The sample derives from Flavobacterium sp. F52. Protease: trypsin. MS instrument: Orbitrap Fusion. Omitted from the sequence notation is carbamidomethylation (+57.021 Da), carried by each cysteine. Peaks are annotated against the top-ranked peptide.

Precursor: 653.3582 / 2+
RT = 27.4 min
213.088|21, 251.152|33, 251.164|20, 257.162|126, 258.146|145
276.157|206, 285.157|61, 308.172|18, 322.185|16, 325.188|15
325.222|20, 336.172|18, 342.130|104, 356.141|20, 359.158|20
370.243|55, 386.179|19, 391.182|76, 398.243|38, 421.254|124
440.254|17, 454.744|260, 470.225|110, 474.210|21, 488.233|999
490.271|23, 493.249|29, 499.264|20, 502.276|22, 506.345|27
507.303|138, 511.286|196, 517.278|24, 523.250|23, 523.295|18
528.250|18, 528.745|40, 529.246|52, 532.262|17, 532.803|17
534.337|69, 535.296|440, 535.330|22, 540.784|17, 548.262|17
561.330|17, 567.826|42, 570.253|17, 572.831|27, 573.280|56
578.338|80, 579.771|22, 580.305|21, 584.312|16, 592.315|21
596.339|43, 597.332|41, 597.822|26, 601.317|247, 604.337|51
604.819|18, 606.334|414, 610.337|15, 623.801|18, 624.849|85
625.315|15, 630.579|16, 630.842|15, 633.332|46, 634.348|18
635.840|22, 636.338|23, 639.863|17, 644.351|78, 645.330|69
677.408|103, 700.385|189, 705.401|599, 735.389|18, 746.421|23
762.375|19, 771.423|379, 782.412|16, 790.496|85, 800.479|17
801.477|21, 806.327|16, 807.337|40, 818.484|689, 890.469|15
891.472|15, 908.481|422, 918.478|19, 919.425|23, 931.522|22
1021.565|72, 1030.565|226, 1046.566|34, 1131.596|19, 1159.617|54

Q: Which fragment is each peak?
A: {"276.157": "y2", "391.182": "y3", "488.233": "y4", "601.317": "y5", "700.385": "y6", "771.423": "y7", "908.481": "y8", "454.744": "y8 2+", "1021.565": "y9", "511.286": "y9 2+", "567.826": "y10 2+", "596.339": "y11 2+", "624.849": "y12 2+", "285.157": "b4", "398.243": "b5", "535.296": "b6", "606.334": "b7", "705.401": "b8", "818.484": "b9", "1030.565": "b11", "1159.617": "b12", "580.305": "b12 2+", "258.146": "y2-H2O", "470.225": "y4-H2O", "890.469": "y8-H2O", "502.276": "y9-H2O 2+", "800.479": "b9-H2O", "257.162": "a4", "370.243": "a5", "507.303": "a6", "578.338": "a7", "677.408": "a8", "790.496": "a9", "644.351": "p-H2O 2+", "213.088": "int(PD)", "308.172": "int(HAV)", "322.185": "int(LHA)", "342.130": "int(PDE)", "421.254": "int(GILH)", "891.472": "y8-H2O 13C"}

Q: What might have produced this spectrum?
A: GGGILHAVIPDEK (99%)

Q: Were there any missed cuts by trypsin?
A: Zero.

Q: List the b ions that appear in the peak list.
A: b4, b5, b6, b7, b8, b9, b11 and b12.

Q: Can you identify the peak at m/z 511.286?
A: The peak at m/z 511.286 is the ion y9 2+, which here means the last 9 residues (LHAVIPDEK), charge 2+.

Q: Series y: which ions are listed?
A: y2, y3, y4, y5, y6, y7, y8, y9, y10, y11 and y12.